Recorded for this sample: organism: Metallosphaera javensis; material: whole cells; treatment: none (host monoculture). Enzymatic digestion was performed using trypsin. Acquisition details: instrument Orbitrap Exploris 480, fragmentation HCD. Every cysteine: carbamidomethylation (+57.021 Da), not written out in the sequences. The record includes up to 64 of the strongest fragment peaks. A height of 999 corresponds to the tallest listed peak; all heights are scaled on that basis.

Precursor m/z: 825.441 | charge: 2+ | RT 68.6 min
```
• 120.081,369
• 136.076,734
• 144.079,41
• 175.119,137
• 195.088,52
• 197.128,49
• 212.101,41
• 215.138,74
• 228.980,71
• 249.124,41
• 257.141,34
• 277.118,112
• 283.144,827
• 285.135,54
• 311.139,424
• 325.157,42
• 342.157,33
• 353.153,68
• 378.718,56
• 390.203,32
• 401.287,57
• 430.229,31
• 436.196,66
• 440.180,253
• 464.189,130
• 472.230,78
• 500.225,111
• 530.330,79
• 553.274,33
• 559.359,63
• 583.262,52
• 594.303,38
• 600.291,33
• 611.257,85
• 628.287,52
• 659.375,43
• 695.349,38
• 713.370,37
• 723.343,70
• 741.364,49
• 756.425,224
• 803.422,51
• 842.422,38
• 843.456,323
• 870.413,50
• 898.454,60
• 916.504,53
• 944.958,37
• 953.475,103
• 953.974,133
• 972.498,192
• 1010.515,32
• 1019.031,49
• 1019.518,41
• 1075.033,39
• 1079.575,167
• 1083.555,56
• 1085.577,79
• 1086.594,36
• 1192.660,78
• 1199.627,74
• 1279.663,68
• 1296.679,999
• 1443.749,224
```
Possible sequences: {"GTEGLIYLEDGTLLR": 0.99}
Formula: C73H120N18O25 | Share of listed intensity explained: 17%
Interpreted peaks: {"136.076": "imm. Y", "175.119": "y1", "401.287": "y3", "559.359": "y5", "803.422": "y7", "916.504": "y8", "1079.575": "y9", "1192.660": "y10"}